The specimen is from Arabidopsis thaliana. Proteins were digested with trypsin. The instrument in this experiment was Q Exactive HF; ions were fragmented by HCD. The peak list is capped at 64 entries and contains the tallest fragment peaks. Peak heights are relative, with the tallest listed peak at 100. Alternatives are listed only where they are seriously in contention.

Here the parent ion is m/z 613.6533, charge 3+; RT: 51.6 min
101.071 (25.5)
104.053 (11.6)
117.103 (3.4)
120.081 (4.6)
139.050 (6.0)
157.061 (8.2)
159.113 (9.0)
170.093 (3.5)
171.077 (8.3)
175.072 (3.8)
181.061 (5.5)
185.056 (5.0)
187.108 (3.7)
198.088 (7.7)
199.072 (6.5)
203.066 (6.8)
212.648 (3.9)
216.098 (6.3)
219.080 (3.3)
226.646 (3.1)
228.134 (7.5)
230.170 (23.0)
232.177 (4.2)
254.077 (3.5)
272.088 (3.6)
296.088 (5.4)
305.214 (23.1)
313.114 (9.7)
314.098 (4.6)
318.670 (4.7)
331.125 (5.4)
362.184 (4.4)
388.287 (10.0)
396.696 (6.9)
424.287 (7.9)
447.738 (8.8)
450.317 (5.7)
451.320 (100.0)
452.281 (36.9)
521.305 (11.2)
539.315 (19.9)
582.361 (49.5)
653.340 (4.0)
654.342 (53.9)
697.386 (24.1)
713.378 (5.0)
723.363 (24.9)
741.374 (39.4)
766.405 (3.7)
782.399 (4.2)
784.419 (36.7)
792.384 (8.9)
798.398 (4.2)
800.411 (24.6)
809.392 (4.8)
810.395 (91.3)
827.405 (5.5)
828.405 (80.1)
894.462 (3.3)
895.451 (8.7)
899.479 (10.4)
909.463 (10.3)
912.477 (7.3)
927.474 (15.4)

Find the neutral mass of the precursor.
By the relation M = (m/z − 1.00728) × 3, M is 1837.938 Da.

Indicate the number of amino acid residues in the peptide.
Peptide length = 11 residues.

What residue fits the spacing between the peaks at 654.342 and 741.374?
The gap is 87.032, which matches serine (S), residue mass 87.032.

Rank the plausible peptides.
[TMTpro]-FSDSSVQSDMK[TMTpro] (99%)

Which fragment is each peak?
y1 +K[TMTpro]: 451.32
y2 +M: 582.36
y3 +D: 697.39
y4 +S: 784.42
y5 +Q: 912.48
b1 +[TMTpro]-F: 452.28
b2 +S: 539.32
b3 +D: 654.34
b4 +S: 741.37
b5 +S: 828.41
b6 +V: 927.47
y4-H2O: 766.41
y5-H2O: 894.46
y5-NH3: 895.45
y5-H2O^2+: 447.74
b2-H2O: 521.31
b4-H2O: 723.36
b5-H2O: 810.40
b6-H2O: 909.46
a1: 424.29
a4: 713.38
a5: 800.41
a6: 899.48
int(SS-H2O): 157.06
int(SV-CO): 159.11
int(SS): 175.07
int(SD-H2O): 185.06
int(SV): 187.11
int(QS-H2O): 198.09
int(SD): 203.07
int(QS): 216.10
int(VQ): 228.13
int(QSD-H2O): 313.11
int(QSD): 331.13
Imm-Q: 101.07
Imm-M: 104.05
Imm-F: 120.08
tag ion: 305.21

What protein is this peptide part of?
Heat shock 70 kDa protein 1 (HSP70-1, P22953), residues 81 to 91; number of other genes with the same peptide: 1.

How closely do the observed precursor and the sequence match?
Calculated m/z 613.6532 implies an error of +0.2 ppm.